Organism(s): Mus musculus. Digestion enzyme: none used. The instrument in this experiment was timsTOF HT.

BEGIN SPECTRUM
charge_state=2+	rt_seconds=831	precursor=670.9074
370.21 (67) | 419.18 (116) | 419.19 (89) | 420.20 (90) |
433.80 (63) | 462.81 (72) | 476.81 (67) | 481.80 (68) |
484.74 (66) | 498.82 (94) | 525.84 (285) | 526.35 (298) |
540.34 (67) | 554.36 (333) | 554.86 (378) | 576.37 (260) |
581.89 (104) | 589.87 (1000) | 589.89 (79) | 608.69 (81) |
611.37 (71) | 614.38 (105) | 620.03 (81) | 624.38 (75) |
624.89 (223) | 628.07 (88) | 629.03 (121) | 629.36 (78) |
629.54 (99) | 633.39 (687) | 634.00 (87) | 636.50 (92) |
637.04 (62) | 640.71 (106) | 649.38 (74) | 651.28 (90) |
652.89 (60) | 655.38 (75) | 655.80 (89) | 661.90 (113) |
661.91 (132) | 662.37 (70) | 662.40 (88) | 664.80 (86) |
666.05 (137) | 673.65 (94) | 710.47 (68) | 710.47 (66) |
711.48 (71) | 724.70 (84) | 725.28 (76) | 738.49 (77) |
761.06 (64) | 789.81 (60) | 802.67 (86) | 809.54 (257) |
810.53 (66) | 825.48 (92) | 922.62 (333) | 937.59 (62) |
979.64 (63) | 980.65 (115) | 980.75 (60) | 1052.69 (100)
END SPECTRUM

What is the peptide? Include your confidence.
1. (+42.01)-AKKRIAVIGAGASG | firm

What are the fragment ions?
- 419.18: y6
- 481.80: b9-NH3++
- 525.84: b10++
- 526.35: b4
- 554.36: b11++
- 554.86: b11++ isotope
- 589.87: b12++
- 614.38: y13++
- 624.38: b13-H2O++
- 624.89: b13-NH3++
- 633.39: b13++
- 661.90: p-H2O++
- 662.40: p-NH3++
- 710.47: b6
- 809.54: b7
- 922.62: b8
- 979.64: b9

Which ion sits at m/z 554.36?
The peak at m/z 554.36 belongs to b11++, i.e. the first 11 residues (AKKRIAVIGAG), charge 2+.

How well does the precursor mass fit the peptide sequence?
Calculation gives m/z 670.9041, hence an error of +5.0 ppm.

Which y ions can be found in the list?
y6 and y13.

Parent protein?
Flavin-containing monooxygenase 5 (Fmo5, P97872), residues 2 to 15.